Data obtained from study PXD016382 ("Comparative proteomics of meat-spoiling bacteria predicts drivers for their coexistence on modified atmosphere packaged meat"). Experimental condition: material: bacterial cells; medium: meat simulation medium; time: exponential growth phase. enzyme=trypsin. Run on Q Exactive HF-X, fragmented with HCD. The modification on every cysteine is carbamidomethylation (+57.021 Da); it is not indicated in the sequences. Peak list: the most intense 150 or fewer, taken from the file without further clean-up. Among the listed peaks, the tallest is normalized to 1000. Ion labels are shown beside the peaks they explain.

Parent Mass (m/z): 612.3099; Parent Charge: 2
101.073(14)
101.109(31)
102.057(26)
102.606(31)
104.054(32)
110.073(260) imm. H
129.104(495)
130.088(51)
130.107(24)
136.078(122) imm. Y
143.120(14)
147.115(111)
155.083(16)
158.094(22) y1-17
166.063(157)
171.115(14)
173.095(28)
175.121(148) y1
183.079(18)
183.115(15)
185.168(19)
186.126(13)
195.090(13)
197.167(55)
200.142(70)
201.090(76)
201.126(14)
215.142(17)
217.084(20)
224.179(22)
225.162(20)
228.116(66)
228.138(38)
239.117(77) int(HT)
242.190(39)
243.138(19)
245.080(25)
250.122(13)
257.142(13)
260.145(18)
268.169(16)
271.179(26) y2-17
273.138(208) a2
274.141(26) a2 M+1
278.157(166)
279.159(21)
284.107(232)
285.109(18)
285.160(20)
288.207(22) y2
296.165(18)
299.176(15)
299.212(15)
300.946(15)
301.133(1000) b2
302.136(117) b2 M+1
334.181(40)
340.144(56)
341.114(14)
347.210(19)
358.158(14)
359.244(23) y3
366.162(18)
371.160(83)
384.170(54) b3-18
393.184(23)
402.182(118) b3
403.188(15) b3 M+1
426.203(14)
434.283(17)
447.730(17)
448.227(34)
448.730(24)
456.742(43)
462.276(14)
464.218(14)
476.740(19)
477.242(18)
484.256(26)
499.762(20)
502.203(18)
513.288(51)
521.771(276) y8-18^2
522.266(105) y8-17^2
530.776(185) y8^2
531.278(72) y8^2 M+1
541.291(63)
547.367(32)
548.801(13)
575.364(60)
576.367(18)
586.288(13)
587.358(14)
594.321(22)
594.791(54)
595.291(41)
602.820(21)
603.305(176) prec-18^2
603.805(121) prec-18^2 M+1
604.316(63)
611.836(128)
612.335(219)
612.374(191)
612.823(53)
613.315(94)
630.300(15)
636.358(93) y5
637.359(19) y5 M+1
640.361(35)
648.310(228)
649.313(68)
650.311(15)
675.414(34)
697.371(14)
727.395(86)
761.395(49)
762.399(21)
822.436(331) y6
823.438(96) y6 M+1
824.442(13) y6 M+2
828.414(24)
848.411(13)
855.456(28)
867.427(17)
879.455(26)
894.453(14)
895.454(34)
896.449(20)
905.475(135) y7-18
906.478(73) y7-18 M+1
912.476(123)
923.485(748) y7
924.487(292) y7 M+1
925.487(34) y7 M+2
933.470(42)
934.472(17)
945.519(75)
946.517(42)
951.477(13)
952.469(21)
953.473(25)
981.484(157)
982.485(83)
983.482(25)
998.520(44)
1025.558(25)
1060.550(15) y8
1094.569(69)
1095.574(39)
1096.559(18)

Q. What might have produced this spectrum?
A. YHTWNYALR
Probability correct: 99%
Competing matches: n/a
Apparently also in the isolation window: KLGYLPSADMK, 2+, precursor 611.84. Ions: 147.115 y1, 242.190 b2, 278.157 y2, 299.212 b3, 393.184 y3, 462.276 b4, 575.364 b5, 648.310 y6, 761.395 y7, 945.519 b9, 981.484 y9, 1094.569 y10